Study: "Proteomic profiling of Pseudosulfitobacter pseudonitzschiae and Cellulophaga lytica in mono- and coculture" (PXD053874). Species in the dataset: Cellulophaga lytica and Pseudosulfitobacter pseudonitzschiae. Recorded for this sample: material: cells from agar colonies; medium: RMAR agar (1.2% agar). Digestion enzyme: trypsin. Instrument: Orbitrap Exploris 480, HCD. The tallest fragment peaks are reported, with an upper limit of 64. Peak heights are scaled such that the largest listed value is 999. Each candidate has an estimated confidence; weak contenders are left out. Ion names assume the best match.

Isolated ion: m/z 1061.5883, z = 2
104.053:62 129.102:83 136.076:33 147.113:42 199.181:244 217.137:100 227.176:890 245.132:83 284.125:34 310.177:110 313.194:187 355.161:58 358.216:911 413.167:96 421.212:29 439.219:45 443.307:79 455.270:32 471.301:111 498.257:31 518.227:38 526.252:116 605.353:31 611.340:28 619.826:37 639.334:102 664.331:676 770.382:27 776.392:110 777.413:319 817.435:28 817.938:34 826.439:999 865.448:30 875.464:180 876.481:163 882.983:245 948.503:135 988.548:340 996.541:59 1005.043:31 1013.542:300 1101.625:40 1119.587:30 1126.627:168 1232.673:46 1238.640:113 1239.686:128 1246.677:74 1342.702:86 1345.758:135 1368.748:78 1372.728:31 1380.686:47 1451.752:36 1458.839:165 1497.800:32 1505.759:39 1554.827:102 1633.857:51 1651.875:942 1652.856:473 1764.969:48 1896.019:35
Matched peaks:
  147.113 y1 +K
  310.177 y2 +Y
  439.219 y3 +E
  664.331 y5 +PQ
  777.413 y6 +L
  876.481 y7 +V
  1013.542 y8 +H
  1126.627 y9 +I
  1368.748 y11 +EI
  1497.800 y12 +E
  1554.827 y13 +G
  1651.875 y14 +P
  826.439 y14^2
  1764.969 y15 +L
  882.983 y15^2
  948.503 y16^2 +M
  1005.043 y17^2 +I
  227.176 b2 +LI
  358.216 b3 +M
  471.301 b4 +L
  996.541 b9
  1246.677 b11 +IH
  1345.758 b12 +V
  1458.839 b13 +L
  129.102 y1-H2O
  421.212 y3-H2O
  1633.857 y14-H2O
  817.435 y14-H2O^2
  865.448 b8-H2O
  199.181 a2
  443.307 a4
  217.137 int. IM-CO
  245.132 int. IM
  284.125 int. PGE
  355.161 int. PQE
  413.167 int. PGEE
  455.270 int. IMLP
  518.227 int. PQEY
  526.252 int. PGEEI
  639.334 int. PGEEII
  104.053 M immonium
  136.076 Y immonium
  817.938 y14-H2O^2 13C
Interpretation: LIMLPGEEIIHVLPQEYK
Estimated confidence: almost certain
Could also be: n/a
Modified residues: none; Chemical formula: C99H160N22O27S; Calculated mass: 2121.1544 Da; Explained intensity: 80%; Bond coverage: 15 of 17; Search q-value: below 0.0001; Species: Cellulophaga lytica